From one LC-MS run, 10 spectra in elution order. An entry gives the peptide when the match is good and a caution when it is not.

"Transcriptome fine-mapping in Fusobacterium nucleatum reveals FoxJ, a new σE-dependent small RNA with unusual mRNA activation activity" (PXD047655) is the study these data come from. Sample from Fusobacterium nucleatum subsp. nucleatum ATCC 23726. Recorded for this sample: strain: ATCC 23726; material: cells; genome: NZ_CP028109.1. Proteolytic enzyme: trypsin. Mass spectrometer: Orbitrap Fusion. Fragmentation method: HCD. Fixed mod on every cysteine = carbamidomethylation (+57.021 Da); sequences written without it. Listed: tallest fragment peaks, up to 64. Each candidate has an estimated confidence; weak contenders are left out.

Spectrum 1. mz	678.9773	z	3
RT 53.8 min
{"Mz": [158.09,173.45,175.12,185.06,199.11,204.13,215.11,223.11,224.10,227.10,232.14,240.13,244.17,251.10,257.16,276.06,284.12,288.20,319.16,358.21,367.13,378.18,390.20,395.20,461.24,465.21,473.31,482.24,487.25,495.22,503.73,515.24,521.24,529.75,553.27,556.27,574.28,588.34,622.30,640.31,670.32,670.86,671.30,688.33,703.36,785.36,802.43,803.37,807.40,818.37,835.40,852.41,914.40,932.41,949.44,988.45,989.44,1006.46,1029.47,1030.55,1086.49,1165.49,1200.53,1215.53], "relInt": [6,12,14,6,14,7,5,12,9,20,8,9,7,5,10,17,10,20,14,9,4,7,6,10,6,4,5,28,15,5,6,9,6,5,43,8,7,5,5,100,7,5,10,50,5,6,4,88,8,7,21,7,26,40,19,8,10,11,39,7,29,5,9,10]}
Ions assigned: none made
Call: none found

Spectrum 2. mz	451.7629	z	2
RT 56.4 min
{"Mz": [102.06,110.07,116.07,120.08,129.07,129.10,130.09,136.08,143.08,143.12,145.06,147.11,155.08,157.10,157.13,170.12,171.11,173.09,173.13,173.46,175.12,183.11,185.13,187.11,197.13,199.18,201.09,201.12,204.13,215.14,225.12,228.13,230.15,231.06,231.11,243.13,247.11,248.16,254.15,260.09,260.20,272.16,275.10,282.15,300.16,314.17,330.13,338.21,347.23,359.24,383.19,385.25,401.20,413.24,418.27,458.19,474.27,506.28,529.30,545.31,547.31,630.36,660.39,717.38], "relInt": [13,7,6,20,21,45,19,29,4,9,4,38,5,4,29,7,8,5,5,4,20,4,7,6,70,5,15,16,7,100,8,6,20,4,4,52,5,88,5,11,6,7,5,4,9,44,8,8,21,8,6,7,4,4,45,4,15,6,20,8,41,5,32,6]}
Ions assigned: 147.11 is y1 | 248.16 is y2 | 347.23 is y3 | 418.27 is y4 | 547.31 is y5 | 660.39 is y6 | 243.13 is b2 | 129.10 is y1-H2O | 130.09 is y1-NH3 | 230.15 is y2-H2O | 201.12 is y4-NH3²⁺ | 529.30 is y5-H2O | 225.12 is b2-H2O | 338.21 is b3-H2O | 102.06 is a1 | 215.14 is a2 | 143.12 is AV-CO internal | 171.11 is AV internal | 173.09 is EA-CO internal | 201.09 is EA internal | 254.15 is AVT-H2O internal | 272.16 is AVT internal | 282.15 is EAV-H2O internal | 300.16 is EAV internal | 314.17 is LEA internal | 401.20 is EAVT internal | 413.24 is LEAV internal
Call: EILEAVTK - 98%
Elemental formula: C40H71N9O14
Calculated monoisotopic mass: 901.5120 Da
Explained intensity: 64%
Source protein: Endonuclease MutS2 (mutS2, Q8RIK8)
Position in protein: 398-405

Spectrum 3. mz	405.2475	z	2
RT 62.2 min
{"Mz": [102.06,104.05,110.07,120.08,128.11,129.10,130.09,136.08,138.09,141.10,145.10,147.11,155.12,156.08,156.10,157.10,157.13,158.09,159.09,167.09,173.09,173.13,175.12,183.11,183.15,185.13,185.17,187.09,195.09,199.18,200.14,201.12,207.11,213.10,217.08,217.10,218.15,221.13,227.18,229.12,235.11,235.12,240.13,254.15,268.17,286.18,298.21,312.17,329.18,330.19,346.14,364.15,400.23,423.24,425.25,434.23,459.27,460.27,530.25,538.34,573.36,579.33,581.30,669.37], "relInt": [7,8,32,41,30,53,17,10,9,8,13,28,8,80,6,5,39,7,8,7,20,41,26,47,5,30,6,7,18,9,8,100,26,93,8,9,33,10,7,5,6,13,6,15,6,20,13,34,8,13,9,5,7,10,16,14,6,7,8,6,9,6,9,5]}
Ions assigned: none made
Call: unknown

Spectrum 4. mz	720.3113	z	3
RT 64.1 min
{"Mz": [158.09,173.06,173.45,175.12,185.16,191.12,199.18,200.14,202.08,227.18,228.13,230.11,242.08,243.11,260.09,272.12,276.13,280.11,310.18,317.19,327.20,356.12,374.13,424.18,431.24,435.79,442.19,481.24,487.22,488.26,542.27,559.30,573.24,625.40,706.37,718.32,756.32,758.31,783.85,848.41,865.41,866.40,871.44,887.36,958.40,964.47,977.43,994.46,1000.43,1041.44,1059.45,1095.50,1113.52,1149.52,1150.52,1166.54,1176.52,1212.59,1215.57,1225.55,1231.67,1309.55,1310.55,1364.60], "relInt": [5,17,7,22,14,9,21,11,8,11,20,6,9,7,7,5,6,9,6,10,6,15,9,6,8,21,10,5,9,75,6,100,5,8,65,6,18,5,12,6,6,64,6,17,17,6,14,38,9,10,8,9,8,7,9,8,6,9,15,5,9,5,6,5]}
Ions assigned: none made
Call: no confident match

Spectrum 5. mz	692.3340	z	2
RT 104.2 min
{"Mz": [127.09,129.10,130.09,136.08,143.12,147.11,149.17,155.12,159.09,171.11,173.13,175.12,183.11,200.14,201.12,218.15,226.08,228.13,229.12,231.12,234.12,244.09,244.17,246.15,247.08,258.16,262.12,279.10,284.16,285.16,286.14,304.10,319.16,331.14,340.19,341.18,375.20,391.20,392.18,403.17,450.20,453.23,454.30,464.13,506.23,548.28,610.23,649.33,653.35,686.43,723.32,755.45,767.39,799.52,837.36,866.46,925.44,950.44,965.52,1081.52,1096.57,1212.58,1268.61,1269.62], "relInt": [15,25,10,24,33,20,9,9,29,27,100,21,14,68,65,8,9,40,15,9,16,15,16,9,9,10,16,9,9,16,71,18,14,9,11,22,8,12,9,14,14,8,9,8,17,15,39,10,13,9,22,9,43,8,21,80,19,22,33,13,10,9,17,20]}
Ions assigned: none made
Call: unidentified
Part of the spectrum fits: IGDMVVNSLMFR [z=2] - 171.11 is b2 | 175.12 is y1 | 286.14 is b3 | 453.23 is y3 | 653.35 is y5 | 767.39 is y6 | 866.46 is y7 | 965.52 is y8 | 1096.57 is y9 | 1268.61 is y11

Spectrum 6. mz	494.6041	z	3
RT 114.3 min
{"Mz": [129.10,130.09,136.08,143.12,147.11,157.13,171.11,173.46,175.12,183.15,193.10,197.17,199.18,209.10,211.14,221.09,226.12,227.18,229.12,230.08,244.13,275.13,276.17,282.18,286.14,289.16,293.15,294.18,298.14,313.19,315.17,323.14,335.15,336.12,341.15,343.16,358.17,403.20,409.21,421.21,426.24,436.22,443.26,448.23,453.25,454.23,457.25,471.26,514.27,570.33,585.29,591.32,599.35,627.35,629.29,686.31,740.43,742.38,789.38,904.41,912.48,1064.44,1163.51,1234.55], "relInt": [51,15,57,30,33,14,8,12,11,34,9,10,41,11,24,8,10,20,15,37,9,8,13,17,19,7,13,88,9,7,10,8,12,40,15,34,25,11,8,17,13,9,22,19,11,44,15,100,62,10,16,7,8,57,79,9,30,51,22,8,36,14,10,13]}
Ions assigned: none made
Call: unknown

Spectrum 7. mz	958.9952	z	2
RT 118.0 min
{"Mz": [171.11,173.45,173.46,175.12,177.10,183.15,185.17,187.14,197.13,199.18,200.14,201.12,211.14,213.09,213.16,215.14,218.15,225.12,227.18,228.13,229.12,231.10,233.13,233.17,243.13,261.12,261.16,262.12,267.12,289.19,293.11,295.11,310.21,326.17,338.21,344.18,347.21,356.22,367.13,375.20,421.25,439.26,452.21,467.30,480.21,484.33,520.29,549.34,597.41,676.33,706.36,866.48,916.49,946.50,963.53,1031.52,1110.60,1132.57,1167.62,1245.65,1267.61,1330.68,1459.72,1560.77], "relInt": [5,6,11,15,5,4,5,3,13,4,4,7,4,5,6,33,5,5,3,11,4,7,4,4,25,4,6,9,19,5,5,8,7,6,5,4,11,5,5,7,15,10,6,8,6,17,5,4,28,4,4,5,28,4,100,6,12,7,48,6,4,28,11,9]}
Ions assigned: none made
Call: unknown

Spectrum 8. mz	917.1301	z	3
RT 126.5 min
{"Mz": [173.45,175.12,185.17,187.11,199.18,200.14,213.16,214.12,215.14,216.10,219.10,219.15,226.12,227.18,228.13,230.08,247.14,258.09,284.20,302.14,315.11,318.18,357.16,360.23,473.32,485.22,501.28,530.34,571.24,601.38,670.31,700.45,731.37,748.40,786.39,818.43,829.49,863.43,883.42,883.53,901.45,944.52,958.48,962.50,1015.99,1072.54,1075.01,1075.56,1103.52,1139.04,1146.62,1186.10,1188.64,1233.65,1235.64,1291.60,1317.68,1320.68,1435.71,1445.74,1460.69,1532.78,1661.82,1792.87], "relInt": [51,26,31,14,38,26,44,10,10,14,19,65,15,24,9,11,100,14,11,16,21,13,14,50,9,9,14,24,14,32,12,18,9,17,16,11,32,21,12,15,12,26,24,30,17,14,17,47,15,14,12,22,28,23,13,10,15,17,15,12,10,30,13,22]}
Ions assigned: none made
Call: no reliable match

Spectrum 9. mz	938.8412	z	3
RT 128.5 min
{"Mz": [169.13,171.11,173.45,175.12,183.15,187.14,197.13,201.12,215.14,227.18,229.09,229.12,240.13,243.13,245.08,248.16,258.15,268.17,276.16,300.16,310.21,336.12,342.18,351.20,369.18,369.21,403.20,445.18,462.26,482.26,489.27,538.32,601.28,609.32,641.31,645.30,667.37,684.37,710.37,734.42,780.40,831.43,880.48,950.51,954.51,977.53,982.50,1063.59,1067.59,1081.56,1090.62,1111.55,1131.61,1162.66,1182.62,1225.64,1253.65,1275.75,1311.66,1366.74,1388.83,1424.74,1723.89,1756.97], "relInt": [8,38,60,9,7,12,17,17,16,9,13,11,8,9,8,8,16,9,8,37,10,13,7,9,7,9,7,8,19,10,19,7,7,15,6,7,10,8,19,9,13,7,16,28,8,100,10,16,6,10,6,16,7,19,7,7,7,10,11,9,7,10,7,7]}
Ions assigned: none made
Call: not identified

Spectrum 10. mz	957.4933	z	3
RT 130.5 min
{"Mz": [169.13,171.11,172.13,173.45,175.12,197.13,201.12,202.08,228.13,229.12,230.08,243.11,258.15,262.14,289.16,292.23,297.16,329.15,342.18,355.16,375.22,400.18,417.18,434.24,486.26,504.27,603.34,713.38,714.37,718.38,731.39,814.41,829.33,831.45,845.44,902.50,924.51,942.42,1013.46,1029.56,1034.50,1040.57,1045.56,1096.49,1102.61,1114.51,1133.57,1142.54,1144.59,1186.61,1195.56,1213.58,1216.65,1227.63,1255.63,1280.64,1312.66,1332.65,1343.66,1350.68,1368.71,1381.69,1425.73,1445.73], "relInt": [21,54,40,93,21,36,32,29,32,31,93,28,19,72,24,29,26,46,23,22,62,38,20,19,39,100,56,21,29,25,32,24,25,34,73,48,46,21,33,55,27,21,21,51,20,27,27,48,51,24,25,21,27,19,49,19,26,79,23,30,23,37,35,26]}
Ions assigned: none made
Call: unknown